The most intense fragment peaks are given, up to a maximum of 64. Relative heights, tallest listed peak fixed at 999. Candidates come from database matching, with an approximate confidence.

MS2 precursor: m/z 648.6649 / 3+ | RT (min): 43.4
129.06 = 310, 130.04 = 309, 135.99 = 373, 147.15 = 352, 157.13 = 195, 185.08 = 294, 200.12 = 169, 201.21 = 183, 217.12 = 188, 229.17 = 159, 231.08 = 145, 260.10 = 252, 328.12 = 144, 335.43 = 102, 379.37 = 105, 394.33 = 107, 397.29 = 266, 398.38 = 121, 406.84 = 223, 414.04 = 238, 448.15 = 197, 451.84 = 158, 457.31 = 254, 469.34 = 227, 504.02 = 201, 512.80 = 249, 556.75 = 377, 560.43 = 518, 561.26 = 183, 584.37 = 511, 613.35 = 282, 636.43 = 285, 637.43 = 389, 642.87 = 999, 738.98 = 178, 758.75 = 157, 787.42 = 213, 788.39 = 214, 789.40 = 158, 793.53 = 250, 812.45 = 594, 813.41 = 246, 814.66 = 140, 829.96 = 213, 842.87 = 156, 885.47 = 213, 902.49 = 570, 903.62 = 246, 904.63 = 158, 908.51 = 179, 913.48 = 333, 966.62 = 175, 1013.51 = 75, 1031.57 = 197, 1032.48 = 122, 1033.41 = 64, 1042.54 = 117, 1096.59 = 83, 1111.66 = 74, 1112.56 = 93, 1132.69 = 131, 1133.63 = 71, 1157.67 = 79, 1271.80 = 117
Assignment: AQRIDLDTEDNIYHLK
Match confidence: secure
Molecular formula: C84H134N24O29; Calculated mass: 1942.9749 Da; Precursor error: -1.0 ppm; Share of listed intensity explained: 61%; From protein: Oxysterol-binding protein (Osbpl7, A2A716); Protein's organism: Mus musculus; Measured neutral mass: 1942.973 Da; Stretches of unproven order: A1-Q2, R3-I4, L6-D7
Fragment ions:
  129.06 y1-H2O
  135.99 imm Y
  147.15 y1
  200.12 b2
  260.10 y2
  379.37 y3-H2O
  394.33 y6²⁺
  397.29 y3
  406.84 b7²⁺
  451.84 y7²⁺
  457.31 b8²⁺
  469.34 b4
  512.80 b9-H2O²⁺
  560.43 y4
  561.26 y4 isotope
  584.37 b5
  636.43 b11²⁺
  642.87 parent-H2O³⁺
  787.42 y6
  812.45 b7
  813.41 b7 isotope
  842.87 b14²⁺
  885.47 y7-NH3
  902.49 y7
  903.62 y7 isotope
  913.48 b8
  1013.51 y8-H2O
  1031.57 y8
  1032.48 y8 isotope
  1042.54 b9
  1132.69 y9
  1133.63 y9 isotope
  1157.67 b10

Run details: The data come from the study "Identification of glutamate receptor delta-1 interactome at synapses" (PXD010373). The biological material was derived from Mus musculus. Experimental condition: strain: Swiss; material: brain synaptic membrane fraction; time: postnatal day 15; extract: immunoprecipitation, on-bead tryptic digest. The digest was prepared with trypsin. How were the spectra acquired? On Orbitrap Fusion Lumos, using HCD. The fragment scans are low resolution (about ±0.5 m/z).